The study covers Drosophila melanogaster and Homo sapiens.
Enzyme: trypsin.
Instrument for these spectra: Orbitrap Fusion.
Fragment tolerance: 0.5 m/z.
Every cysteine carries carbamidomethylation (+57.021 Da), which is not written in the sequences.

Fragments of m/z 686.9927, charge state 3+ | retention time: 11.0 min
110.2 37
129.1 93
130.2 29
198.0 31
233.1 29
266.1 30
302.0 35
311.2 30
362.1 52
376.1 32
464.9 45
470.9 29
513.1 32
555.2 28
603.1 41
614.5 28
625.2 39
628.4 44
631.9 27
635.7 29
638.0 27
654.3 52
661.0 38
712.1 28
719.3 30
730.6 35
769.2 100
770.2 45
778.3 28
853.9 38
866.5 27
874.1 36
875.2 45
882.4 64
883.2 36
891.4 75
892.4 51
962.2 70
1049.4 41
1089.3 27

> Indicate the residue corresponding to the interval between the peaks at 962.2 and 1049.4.
The match is serine (S): gap 87.2, residue mass 87.0.

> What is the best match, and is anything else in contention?
HQAQCSGIQSANSSQLSQK, probability 0.99

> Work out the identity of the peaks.
imm H 110.2; y1-H2O 129.1; b4^2 233.1; b2 266.1; y3 362.1; y5 603.1; b5 625.2; b6 712.1; b7 769.2; b7 13C 770.2; b8 882.4; b8 13C 883.2; y8 891.4; y8 13C 892.4; y9 962.2; y10 1049.4

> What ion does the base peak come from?
That peak, m/z 769.2, is b7: the first 7 residues (HQAQCSG), charge 1+.

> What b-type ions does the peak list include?
b2, b4, b5, b6, b7 and b8.